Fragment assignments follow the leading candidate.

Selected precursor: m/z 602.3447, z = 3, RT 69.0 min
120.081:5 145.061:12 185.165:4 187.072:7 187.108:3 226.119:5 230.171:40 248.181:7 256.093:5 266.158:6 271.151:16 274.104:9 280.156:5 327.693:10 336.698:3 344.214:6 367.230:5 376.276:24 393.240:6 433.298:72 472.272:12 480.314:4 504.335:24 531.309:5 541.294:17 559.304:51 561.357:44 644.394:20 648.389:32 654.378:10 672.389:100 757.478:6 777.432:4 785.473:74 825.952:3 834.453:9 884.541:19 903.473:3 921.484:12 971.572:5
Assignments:
b4	672.389
b5	785.473
y2	433.298
b3	559.304
y4	561.357
cleaved tag	230.171
y5	648.389
y3	504.335
y1	376.276
a4	644.394
b6	884.541
b3-H2O	541.294
y8	921.484
b2	472.272
internal SG	145.061
b4-H2O	654.378
y7	834.453
internal SGE	274.104
internal GE	187.072
a5	757.478
b1	344.214
internal SGE-H2O	256.093
b7	971.572
a3	531.309
y6	777.432
internal VS	187.108
y8-H2O	903.473
ID: (+229.16)-NQSIIVSGESGAGK(+229.16)
Confidence: firm, 99%
Also possible: none found
Mass error: +1.5 ppm
Explained intensity: 89%
Bonds covered: 13 of 13
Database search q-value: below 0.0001
Measured neutral mass: 1804.012 Da
Residues the ladder does not order: none

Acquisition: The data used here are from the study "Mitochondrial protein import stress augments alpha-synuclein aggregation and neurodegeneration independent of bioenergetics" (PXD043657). Sample source (organism): Mus musculus. Experimental condition: material: spinal cord, Triton X-100 insoluble fraction; extract: 0.5% Triton X-100 insoluble fraction. Cleaved with trypsin. The peptides were measured on Orbitrap Fusion Lumos.